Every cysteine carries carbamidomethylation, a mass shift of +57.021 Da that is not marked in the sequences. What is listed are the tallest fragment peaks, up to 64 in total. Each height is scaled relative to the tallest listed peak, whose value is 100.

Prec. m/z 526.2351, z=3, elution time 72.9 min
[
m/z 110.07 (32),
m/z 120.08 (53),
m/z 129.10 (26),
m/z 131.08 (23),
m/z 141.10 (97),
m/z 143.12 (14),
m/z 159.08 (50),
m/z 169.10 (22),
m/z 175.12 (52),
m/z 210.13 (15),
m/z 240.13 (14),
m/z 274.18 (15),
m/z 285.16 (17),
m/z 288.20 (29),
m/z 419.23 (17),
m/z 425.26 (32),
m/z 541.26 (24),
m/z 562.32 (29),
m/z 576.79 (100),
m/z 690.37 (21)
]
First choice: ASS[+79.9663]VADFEQHHIR, leaning, 75%; alternatively AS[+79.9663]SVADFEQHHIR, doubtful, 20%
These differ only in where the modification sits.
Source protein: Major facilitator superfamily (MFS) profile domain-containing protein (mfsc-1, D1MN75) | Taxon: Caenorhabditis elegans
Ions assigned under the best match: {"110.07": "immonium H", "120.08": "immonium F", "131.08": "a2", "159.08": "b2", "175.12": "y1", "288.20": "y2", "425.26": "y3", "541.26": "y8++", "562.32": "y4", "576.79": "y9++", "690.37": "y5"}

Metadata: The material is from Caenorhabditis elegans. The sample: material: whole animals, neuronal proteins labelled by TurboID; genotype: pan-neuronal pkc-1(A160E) gain of function; pan-neuronal TurboID; time: young adult; extract: streptavidin-enriched proteins, phosphopeptides. Digestion protease: trypsin. Peptides were fragmented with HCD and the spectra were recorded on Q Exactive HF.